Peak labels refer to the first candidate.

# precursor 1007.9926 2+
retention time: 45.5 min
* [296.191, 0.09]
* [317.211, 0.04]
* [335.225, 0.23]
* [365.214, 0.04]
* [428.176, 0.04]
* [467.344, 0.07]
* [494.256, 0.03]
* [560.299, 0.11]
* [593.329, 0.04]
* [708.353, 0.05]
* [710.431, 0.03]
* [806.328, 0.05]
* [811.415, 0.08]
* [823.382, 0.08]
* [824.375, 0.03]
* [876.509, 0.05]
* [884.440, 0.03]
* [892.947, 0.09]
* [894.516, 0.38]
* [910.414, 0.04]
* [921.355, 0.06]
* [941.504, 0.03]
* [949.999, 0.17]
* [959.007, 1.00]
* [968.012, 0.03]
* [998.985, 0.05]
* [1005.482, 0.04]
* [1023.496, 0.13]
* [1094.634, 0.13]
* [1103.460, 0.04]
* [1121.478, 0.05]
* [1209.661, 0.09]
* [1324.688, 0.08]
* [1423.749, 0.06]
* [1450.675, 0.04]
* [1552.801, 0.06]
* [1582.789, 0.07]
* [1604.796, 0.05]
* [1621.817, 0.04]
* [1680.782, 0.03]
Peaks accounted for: 296.191 (b2), 317.211 (y3-H2O), 335.225 (y3), 365.214 (b3-H3PO4), 428.176 (int. PSGGE), 467.344 (y4), 494.256 (b4-H3PO4), 560.299 (int. PSGGEK[+4.0251]), 593.329 (b5-H3PO4), 708.353 (b6-H3PO4), 710.431 (y7), 806.328 (b6), 811.415 (y16-H3PO4^2), 823.382 (b7-H3PO4), 876.509 (y9-H2O), 892.947 (y17-H3PO4^2), 894.516 (y9), 910.414 (b8-H3PO4), 921.355 (b7), 959.007 (prec-H3PO4^2), 998.985 (prec-H2O^2), 1023.496 (b9-H3PO4), 1094.634 (y11), 1103.460 (b9-H2O), 1121.478 (b9), 1209.661 (y12), 1324.688 (y13), 1423.749 (y14), 1450.675 (b14-H3PO4), 1552.801 (y15), 1582.789 (b15-H3PO4), 1621.817 (y16-H3PO4), 1680.782 (b15)
Best match: K[+4.0251]YS[+79.9663]EVDDSLPSGGEK[+4.0251]PSK[+4.0251]
Conf.: confident, 99%
Next best: none close
Mass error: +1.0 ppm | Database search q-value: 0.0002 | From protein: CTD small phosphatase-like protein 2 (CTDSPL2, Q05D32) | Taxon: Homo sapiens

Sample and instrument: The sample material stems from Homo sapiens. Conditions of this sample: strain: Jurkat (CD22BBz CAR clone) co-incubated with NALM6; material: cells; time: 15 min co-incubation; extract: phosphopeptides (TiO2 and Fe-NTA enrichment); fraction: high pH fraction 11. For digestion, trypsin was used. MS instrument: Q Exactive HF-X | fragmentation: HCD.